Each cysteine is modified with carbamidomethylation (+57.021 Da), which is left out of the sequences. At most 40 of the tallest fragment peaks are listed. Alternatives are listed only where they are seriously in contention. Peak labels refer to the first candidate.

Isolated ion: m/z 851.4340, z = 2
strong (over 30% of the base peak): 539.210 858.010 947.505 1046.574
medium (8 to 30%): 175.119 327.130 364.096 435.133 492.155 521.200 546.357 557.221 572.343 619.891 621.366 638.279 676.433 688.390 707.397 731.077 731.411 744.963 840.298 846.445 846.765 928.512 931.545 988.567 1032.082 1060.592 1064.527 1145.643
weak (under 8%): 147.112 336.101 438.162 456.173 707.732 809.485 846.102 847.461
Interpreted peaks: 147.112 = y1 +K; 947.505 = y9; 1046.574 = y10 +V; 1145.643 = y11 +V; 327.130 = b3 +[Gln->pyro-Glu]-QNT; 456.173 = b4 +E; 557.221 = b5 +T; 438.162 = b4-18; 539.210 = b5-18; 638.279 = b6-18
Peptide: [Gln->pyro-Glu]-QNTETVVTGSLDDLVK, 0.90
Mods: cyclisation to pyroglutamate on the N-terminus; Formula: C72H120N18O29; Theoretical neutral mass: 1700.8469 Da; Explained intensity: 29%; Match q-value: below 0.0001; Precursor neutral mass: 1700.853 Da

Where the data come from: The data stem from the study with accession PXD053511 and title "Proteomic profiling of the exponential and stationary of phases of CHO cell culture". The biological source of the sample is Cricetulus griseus. Sample details: strain: CHO-K1GS (non-antibody producing); material: cell pellet; medium: CD FortiCHO with 4 mM L-glutamine; treatment: cycloheximide before harvest; dose: 100 µg/ml for 5 min; time: 96 h (exponential phase). Enzymatic digestion was performed using trypsin. Mass spectrometer: Orbitrap Eclipse. Fragmentation method: HCD.